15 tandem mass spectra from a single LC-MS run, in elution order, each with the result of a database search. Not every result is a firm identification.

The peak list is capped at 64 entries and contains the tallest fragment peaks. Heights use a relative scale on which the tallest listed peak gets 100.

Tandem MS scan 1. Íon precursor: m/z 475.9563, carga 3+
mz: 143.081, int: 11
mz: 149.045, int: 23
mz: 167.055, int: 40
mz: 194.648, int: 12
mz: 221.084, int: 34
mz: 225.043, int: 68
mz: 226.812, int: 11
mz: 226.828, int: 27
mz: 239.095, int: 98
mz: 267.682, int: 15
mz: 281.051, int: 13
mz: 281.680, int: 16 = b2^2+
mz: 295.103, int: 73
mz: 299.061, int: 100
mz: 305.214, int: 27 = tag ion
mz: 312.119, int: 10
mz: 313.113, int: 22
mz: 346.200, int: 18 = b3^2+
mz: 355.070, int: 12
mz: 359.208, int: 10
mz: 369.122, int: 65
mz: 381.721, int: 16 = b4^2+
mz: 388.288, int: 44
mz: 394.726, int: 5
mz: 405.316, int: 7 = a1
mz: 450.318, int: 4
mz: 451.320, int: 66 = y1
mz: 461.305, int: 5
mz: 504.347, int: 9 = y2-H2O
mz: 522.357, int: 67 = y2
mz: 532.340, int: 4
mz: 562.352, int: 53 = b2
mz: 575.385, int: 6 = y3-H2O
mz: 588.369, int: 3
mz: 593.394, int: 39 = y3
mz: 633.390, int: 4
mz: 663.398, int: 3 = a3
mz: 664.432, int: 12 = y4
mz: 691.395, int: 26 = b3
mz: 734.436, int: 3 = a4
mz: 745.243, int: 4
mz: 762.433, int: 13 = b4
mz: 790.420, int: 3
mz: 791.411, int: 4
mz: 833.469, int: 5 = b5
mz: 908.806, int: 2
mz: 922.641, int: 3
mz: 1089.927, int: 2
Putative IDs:
- K[TMTpro]EEAAAAK[TMTpro] | 0.90

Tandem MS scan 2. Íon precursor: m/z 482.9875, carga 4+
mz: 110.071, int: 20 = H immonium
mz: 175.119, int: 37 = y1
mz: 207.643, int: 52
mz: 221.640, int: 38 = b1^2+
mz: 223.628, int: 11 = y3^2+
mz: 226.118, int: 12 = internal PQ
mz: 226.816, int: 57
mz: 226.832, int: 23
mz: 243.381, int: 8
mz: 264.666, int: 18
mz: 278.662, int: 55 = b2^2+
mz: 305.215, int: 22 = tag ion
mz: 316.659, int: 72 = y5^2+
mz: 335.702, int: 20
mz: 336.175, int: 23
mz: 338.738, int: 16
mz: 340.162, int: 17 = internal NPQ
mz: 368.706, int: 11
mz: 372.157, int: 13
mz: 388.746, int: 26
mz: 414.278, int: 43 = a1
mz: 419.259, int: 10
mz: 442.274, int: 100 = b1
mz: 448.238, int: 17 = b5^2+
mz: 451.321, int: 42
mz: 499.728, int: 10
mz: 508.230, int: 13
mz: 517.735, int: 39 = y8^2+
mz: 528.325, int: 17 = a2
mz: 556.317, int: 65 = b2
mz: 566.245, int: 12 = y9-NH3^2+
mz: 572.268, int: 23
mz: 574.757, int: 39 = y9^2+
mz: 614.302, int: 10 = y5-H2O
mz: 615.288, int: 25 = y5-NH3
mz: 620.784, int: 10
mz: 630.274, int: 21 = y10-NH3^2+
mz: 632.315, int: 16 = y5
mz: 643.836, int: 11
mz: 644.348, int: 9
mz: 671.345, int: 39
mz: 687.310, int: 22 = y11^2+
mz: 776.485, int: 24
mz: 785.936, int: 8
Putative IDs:
- [TMTpro]-HNPQNPSW[Dioxidation]ADRDR | 0.85
- another sequence or form | 0.15

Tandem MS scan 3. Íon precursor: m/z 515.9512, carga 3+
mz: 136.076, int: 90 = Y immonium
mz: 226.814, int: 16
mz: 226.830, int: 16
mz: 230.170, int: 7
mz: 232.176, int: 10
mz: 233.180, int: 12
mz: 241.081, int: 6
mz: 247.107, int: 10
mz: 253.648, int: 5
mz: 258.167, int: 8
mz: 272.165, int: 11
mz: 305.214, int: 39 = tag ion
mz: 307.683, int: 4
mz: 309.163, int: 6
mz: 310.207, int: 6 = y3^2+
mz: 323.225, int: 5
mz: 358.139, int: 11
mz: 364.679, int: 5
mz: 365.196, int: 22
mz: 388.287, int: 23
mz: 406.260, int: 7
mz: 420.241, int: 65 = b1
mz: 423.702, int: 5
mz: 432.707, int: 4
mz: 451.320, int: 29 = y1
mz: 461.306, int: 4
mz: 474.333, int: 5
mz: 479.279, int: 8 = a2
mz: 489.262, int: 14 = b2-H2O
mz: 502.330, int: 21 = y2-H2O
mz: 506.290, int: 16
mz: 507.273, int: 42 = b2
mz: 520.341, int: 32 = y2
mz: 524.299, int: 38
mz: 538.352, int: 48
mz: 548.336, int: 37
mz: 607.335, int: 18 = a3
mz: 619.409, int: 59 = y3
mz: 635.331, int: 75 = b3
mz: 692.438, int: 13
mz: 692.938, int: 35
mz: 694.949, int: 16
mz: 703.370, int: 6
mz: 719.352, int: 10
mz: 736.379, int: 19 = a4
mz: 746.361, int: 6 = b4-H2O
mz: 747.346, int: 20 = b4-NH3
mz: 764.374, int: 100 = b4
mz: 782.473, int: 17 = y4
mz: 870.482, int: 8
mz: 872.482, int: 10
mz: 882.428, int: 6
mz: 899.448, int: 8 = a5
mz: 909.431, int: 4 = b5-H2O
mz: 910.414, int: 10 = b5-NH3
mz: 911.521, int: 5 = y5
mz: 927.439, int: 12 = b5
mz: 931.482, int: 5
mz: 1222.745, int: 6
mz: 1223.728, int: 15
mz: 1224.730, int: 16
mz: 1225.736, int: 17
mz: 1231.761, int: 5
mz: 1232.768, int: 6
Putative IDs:
- [TMTpro]-DSQEYVS[Dehydrated]K[TMTpro] | 0.80
- another sequence or form | 0.20

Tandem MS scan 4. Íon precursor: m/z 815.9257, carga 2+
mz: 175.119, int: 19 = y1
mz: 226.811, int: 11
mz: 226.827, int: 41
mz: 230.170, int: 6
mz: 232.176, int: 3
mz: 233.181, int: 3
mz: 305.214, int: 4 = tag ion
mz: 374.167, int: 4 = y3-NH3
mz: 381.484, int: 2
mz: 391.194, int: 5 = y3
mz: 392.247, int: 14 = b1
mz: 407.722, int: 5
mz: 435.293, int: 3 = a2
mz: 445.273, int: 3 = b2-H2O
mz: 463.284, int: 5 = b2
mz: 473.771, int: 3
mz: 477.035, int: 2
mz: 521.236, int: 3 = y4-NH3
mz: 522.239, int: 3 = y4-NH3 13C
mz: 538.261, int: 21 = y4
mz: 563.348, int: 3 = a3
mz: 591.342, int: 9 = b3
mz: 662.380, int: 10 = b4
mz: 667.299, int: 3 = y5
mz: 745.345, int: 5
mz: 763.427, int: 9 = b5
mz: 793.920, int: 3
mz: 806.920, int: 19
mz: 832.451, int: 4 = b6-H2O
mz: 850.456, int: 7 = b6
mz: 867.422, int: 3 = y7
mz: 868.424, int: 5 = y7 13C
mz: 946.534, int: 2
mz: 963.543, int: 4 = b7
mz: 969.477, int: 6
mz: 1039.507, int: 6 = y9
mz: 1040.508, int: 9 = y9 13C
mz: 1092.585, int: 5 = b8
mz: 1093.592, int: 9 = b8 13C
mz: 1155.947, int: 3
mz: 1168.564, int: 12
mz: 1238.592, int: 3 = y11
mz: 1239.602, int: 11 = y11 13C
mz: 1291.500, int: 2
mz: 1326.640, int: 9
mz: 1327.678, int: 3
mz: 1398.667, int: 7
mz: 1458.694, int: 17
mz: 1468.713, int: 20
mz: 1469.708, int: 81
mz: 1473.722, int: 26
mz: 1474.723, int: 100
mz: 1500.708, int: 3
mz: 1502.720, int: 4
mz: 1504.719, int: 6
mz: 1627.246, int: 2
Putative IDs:
- [TMTpro]-SAQATSLEFSER selected as M+1 | 0.99

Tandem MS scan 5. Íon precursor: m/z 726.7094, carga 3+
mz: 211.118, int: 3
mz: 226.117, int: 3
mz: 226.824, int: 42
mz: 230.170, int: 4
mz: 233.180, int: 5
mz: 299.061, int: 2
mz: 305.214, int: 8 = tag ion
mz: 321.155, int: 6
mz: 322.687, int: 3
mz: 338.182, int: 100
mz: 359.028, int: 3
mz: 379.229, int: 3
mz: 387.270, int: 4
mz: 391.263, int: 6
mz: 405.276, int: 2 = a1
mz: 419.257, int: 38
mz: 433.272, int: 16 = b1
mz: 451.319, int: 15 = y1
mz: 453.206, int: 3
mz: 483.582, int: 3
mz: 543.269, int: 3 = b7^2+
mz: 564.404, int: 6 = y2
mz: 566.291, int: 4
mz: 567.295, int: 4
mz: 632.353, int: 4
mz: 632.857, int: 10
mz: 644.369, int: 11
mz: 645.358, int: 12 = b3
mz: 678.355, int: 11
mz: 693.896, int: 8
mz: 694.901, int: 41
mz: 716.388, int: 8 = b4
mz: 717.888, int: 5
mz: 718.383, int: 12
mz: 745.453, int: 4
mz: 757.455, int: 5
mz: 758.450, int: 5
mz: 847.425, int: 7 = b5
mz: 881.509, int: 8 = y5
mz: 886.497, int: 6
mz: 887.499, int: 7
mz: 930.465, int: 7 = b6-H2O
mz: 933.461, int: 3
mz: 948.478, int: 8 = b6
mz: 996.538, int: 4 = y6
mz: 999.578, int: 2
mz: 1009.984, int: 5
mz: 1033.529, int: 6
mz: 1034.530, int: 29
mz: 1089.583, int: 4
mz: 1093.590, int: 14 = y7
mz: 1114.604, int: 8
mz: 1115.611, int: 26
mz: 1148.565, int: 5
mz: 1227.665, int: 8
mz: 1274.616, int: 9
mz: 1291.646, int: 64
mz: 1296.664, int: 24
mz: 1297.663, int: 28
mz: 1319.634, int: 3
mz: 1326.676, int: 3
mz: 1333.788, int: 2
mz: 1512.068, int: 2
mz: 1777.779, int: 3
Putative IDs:
- [TMTpro]-QPDAMTHPDGMQ[Deamidated]IK[TMTpro] | 0.90

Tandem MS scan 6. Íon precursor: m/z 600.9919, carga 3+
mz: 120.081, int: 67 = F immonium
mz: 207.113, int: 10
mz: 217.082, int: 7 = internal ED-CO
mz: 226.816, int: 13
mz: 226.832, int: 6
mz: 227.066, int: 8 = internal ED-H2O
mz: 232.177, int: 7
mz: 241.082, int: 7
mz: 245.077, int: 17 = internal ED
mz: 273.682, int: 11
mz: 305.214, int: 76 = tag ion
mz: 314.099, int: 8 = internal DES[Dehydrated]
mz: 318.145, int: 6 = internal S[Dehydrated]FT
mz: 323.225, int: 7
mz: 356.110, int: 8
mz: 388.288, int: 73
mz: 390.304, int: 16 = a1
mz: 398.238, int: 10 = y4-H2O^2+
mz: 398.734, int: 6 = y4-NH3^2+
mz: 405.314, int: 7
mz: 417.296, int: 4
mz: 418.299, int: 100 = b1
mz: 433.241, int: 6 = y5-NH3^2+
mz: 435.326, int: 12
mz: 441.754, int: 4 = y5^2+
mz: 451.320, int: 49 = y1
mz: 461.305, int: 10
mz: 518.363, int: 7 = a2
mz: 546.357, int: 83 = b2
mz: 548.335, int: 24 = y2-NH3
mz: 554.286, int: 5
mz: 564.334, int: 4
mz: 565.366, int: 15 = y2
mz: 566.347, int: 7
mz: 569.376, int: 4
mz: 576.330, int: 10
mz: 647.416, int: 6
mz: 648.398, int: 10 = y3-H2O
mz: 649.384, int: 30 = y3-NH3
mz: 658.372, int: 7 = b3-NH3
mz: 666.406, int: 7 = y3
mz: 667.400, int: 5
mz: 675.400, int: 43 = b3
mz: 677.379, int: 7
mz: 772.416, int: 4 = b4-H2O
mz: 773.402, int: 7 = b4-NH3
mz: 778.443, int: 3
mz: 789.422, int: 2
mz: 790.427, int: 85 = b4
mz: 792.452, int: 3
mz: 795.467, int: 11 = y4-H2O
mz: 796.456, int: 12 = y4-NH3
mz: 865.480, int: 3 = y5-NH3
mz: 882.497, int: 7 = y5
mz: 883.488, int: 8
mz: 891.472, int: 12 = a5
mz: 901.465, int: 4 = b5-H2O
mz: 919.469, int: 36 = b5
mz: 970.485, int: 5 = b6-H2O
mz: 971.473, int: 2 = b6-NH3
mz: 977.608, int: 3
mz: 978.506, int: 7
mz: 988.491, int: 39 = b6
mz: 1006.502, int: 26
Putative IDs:
- [TMTpro]-LQEDES[Dehydrated]FTNK[TMTpro] | 0.40
- [TMTpro]-LQEDESFT[Dehydrated]NK[TMTpro] | 0.25
- another sequence or form | 0.35
The peaks do not settle the modification site.

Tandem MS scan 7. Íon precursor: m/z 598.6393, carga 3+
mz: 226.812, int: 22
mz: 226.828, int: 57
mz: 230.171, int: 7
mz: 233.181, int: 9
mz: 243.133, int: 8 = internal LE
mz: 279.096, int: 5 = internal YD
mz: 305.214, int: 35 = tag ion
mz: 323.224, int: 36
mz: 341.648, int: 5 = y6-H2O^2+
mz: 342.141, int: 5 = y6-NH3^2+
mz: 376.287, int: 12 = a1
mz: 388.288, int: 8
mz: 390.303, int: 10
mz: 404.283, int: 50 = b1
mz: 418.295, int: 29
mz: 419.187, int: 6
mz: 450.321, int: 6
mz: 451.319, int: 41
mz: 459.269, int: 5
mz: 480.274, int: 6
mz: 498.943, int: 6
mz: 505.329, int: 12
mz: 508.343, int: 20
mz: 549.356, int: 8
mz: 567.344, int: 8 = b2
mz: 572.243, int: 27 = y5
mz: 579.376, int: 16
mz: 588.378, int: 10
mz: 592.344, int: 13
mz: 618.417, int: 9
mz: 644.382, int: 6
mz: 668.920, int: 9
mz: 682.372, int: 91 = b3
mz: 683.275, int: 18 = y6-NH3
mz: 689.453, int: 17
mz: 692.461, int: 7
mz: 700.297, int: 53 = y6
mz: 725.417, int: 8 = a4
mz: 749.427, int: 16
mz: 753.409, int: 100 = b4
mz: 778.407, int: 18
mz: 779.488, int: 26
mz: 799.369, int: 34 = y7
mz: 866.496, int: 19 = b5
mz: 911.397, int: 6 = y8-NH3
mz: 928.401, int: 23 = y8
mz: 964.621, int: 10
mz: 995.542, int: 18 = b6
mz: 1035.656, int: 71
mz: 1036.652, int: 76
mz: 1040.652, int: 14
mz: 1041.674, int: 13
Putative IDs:
- [TMTpro]-VYDALEVQNGN[Ammonia-loss]ER | 0.40
- [TMTpro]-VYDALEVQN[Ammonia-loss]GNER | 0.30
- another sequence or form | 0.30
The peaks do not settle the modification site.

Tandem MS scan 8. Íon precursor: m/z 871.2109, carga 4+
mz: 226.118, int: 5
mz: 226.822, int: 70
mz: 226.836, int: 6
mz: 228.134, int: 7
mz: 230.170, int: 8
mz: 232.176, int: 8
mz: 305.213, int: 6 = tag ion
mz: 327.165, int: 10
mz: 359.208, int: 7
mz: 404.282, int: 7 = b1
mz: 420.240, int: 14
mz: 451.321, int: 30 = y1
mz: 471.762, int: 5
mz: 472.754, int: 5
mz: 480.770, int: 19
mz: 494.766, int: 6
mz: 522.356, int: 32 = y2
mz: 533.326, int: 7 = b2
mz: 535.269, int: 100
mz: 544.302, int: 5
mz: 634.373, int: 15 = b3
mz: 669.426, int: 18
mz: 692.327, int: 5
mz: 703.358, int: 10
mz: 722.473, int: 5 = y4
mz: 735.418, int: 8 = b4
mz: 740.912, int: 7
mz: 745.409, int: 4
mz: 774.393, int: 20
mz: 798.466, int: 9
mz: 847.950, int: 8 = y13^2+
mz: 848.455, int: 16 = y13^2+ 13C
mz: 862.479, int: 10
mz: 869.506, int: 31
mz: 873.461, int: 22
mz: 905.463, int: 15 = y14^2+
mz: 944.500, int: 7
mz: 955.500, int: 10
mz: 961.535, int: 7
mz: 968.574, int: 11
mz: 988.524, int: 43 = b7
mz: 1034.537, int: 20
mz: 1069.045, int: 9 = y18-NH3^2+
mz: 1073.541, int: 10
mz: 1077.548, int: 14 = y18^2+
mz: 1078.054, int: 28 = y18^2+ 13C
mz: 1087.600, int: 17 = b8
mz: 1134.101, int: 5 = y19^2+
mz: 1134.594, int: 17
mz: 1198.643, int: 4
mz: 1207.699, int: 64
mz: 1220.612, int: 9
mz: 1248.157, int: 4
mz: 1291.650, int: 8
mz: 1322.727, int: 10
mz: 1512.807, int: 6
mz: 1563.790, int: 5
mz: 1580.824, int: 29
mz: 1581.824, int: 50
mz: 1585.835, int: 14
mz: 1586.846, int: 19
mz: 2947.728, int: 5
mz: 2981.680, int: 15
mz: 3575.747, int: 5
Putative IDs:
- [TMTpro]-VETTD[Dehydrated]GVVQLSGTVDSQAQSDRAESIAK[TMTpro] | 0.30
- [TMTpro]-VETT[Dehydrated]DGVVQLSGTVDSQAQSDRAESIAK[TMTpro] | 0.10
- another sequence or form | 0.60
The peaks do not settle the modification site.

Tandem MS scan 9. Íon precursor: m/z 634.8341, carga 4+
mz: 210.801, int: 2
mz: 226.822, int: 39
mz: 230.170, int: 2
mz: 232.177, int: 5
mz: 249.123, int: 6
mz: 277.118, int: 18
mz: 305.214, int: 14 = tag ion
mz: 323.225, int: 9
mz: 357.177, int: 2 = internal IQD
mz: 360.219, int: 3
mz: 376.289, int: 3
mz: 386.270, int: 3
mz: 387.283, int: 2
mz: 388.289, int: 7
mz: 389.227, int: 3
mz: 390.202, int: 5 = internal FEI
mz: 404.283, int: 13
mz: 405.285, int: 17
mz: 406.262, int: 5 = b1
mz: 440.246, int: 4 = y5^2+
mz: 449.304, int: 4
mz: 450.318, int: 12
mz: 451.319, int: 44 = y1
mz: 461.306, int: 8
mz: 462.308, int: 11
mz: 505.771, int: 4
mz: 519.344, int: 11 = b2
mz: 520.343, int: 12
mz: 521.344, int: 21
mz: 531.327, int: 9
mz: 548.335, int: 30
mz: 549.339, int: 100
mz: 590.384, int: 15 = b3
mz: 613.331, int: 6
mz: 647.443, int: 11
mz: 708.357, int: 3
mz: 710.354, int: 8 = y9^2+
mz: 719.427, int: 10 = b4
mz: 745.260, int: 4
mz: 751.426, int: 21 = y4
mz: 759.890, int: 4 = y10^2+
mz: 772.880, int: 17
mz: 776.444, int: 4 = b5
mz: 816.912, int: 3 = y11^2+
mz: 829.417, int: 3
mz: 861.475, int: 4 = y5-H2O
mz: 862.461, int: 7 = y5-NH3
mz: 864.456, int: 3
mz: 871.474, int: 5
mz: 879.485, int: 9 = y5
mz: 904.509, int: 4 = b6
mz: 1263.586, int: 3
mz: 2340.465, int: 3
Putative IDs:
- [TMTpro]-TLAEGQNVEFEIQDGQK[TMTpro] + a sodium ion in place of a proton (+21.982 Da) (site open) | 0.90

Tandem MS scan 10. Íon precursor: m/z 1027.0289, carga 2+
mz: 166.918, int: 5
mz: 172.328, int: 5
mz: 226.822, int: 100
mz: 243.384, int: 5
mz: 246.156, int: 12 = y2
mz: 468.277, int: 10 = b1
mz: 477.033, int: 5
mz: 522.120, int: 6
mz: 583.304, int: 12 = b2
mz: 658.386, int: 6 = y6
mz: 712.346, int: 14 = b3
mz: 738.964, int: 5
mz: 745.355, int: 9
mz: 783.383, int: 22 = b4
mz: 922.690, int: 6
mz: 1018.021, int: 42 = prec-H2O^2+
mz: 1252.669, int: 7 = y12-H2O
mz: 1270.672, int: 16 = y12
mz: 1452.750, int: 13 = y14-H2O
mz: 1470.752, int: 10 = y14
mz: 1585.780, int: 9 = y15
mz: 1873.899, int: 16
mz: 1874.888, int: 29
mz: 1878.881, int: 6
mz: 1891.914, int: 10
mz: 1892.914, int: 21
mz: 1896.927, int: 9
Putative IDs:
- [TMTpro]-YDEAP[Oxidation]SNVAQAVIEAR | 0.35
- another sequence or form | 0.65

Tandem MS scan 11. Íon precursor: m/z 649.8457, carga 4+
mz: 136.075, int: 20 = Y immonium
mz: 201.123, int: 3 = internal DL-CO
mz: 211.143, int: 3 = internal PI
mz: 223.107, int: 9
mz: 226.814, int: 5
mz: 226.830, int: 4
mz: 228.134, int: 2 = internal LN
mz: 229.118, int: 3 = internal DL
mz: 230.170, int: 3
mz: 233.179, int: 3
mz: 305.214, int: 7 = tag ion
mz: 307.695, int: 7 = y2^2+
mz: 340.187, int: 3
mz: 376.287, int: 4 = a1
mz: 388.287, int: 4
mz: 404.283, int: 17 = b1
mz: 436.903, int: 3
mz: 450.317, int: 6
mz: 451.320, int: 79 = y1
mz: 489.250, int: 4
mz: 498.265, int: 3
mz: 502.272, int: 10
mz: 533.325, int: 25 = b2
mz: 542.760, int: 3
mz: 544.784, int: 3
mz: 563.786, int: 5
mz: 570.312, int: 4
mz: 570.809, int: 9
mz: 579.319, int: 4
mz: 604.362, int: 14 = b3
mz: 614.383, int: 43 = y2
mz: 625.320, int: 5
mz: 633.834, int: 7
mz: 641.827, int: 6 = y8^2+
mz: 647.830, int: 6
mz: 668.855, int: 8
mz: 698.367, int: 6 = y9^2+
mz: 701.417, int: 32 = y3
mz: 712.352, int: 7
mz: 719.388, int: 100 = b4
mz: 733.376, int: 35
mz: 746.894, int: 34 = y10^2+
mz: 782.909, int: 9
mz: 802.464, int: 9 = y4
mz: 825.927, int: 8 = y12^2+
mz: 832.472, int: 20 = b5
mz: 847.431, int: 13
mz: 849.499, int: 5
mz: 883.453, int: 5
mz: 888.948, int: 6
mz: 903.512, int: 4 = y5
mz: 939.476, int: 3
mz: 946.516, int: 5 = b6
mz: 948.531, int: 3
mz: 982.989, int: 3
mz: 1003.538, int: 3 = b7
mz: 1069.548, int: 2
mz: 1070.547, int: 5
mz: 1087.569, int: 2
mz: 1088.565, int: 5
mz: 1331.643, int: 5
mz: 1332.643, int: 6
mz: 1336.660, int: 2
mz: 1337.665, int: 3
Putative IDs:
- [TMTpro]-VEADLNGTPIEVETTSYK[TMTpro] + a sodium ion in place of a proton (+21.982 Da) (site open) | 0.90

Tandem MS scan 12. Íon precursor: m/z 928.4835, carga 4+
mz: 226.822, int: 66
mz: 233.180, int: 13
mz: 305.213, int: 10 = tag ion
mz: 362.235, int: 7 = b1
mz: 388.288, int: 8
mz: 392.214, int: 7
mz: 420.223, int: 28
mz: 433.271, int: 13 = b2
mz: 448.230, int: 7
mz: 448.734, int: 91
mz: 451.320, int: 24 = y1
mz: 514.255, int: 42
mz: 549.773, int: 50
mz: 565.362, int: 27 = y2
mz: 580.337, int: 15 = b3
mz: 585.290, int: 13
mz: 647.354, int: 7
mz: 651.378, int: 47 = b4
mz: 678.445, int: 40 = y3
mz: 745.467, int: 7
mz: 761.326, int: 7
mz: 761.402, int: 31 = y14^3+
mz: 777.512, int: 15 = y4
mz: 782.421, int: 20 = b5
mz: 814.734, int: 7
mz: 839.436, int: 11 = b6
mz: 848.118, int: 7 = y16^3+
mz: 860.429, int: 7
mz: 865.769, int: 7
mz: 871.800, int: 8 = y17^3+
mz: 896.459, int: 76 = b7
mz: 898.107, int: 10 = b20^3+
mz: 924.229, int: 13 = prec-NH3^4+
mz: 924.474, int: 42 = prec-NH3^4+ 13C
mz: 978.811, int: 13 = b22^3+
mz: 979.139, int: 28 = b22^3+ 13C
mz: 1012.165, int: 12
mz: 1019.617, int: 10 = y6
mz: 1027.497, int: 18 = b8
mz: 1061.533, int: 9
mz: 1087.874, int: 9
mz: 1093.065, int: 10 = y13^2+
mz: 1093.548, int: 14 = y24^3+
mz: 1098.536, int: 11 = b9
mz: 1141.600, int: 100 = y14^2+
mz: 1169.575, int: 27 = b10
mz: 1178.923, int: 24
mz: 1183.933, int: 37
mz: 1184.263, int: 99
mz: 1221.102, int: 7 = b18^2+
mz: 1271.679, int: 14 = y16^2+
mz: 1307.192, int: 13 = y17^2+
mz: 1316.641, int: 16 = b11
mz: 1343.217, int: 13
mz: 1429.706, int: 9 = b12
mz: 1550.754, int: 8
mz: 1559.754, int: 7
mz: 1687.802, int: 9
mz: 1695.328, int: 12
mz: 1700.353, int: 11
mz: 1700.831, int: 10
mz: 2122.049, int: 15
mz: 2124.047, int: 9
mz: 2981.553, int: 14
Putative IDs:
- [TMTpro]-GAFAMGGMAAFIPSK[TMTpro]DEEHNNQVLNK[TMTpro] plus a sodium ion in place of a proton (+21.982 Da), site not determined | 0.90

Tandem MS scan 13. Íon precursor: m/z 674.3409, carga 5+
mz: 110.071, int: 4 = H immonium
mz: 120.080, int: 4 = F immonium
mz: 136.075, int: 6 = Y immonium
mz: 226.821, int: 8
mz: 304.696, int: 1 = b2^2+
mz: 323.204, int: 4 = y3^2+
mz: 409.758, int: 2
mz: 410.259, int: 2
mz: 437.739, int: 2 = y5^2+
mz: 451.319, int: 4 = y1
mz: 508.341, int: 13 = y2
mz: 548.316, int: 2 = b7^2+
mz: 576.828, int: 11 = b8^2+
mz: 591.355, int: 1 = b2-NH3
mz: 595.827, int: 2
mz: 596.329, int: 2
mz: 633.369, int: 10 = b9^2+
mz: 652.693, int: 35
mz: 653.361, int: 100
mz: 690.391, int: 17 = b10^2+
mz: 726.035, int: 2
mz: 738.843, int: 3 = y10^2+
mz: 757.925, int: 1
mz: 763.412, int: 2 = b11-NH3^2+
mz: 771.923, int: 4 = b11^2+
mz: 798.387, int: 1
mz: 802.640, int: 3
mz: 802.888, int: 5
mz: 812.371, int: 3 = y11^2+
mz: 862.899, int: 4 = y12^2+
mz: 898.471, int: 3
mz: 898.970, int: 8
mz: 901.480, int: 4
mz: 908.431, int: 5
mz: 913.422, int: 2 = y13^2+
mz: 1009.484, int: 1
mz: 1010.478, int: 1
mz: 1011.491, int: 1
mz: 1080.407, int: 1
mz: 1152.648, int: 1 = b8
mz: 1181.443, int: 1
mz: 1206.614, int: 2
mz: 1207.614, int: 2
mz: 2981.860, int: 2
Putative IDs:
- [TMTpro]-FRPYVGAGINYTTFFDNGFNDHGK[TMTpro], carrying a sodium ion in place of a proton (+21.982 Da) at an undetermined site | 0.90

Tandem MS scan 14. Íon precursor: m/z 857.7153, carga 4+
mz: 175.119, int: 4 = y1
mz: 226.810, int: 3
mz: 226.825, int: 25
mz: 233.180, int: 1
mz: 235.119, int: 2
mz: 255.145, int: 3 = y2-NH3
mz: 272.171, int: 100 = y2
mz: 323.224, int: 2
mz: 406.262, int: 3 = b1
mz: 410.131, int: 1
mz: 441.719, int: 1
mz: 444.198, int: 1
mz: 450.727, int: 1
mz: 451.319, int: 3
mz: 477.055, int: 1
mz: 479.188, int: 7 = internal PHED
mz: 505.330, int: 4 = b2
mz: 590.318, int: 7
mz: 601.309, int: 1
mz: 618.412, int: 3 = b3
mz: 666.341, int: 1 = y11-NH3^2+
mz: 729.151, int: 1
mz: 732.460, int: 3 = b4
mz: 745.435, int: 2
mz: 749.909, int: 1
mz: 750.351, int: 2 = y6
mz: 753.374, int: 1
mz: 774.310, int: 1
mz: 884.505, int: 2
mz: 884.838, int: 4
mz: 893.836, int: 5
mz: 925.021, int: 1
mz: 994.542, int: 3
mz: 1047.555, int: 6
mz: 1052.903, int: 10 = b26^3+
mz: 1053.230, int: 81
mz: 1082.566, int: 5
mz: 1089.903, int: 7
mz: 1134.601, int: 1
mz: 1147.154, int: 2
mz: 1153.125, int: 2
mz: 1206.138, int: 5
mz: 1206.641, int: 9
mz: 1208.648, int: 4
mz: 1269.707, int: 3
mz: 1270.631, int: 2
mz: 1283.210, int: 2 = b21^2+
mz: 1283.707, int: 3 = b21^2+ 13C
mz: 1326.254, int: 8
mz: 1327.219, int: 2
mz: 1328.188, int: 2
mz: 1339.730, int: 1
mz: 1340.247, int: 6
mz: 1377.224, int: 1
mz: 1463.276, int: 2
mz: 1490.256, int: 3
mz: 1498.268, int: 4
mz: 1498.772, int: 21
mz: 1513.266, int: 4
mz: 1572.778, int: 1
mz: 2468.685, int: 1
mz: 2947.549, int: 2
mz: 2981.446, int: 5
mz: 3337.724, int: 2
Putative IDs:
- [TMTpro]-TVINFDNAIIAAGSRPIQLPFIPHEDPR with a sodium ion in place of a proton (+21.982 Da); the site is not settled | 0.40
- another sequence or form | 0.60

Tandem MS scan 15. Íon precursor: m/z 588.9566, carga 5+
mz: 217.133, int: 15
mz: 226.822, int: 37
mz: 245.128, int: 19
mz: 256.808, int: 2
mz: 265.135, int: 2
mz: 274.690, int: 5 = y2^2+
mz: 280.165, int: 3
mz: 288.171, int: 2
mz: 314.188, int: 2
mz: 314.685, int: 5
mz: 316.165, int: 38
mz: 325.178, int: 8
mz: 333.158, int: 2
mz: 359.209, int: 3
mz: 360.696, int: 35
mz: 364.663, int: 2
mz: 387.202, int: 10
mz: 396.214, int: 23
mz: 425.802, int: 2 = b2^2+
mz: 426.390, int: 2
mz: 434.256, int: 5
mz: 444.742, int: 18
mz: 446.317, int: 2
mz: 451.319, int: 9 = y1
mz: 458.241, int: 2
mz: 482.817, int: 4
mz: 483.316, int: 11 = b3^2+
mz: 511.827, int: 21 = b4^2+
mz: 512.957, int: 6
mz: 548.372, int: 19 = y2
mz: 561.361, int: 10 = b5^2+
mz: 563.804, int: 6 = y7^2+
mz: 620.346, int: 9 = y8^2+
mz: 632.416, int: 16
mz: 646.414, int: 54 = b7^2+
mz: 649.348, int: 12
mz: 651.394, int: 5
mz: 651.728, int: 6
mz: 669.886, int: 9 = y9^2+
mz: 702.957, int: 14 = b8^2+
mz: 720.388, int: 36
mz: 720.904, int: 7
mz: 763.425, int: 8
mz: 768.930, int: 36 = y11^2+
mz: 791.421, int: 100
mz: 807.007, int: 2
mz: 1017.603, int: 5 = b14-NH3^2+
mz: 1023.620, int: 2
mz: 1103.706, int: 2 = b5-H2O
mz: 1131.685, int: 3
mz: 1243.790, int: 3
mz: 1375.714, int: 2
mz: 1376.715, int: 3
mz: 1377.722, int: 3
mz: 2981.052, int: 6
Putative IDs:
- [TMTpro]-LK[TMTpro]DGVGLLPTVLDVVENPK[TMTpro] and a sodium ion in place of a proton (+21.982 Da), position not fixed by the fragments | 0.90

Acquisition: The proteins had been digested by trypsin. The mass spectrometer used for acquisition was Orbitrap Fusion Lumos.